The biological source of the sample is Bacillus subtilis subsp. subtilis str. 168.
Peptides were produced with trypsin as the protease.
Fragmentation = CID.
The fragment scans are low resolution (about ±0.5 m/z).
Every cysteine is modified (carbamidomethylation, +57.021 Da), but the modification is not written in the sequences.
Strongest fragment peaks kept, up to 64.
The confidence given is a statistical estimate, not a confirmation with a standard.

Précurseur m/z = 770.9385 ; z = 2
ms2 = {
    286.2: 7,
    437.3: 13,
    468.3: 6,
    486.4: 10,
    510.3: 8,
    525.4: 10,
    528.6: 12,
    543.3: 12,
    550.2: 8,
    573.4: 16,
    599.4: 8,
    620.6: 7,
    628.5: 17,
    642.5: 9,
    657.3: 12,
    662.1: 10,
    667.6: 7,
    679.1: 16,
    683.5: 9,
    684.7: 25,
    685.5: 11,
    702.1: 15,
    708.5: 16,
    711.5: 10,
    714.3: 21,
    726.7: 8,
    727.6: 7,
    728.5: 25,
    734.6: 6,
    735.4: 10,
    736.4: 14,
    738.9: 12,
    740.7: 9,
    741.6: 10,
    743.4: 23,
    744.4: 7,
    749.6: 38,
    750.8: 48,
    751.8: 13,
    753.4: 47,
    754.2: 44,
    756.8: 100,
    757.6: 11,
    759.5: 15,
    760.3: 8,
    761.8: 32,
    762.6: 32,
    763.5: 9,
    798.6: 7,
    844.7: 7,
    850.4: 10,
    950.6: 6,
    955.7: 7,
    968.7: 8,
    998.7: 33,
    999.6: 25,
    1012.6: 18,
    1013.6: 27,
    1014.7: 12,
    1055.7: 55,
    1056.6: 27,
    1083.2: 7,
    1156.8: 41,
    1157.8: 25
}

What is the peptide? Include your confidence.
TALVTGPGTGIGQGIAK [high]

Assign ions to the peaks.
[(286.2, "b3"), (468.3, "b5-H2O"), (486.4, "b5"), (525.4, "b6-H2O"), (528.6, "y12^2"), (543.3, "b6"), (573.4, "y6"), (628.5, "y14^2"), (743.4, "y8"), (744.4, "y8+i"), (761.8, "prec-H2O^2"), (798.6, "b9"), (950.6, "b11-H2O"), (968.7, "b11"), (998.7, "y11"), (999.6, "y11+i"), (1055.7, "y12"), (1056.6, "y12+i"), (1156.8, "y13"), (1157.8, "y13+i")]

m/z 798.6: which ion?
The ion at m/z 798.6 is b9, corresponding to the first 9 residues (TALVTGPGT), charge 1+.

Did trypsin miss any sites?
Count: 0.

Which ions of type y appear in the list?
y6, y8, y11, y12, y13 and y14.

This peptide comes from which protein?
2-dehydro-3-deoxy-D-gluconate 5-dehydrogenase (kduD, P50842), residues 14 to 30.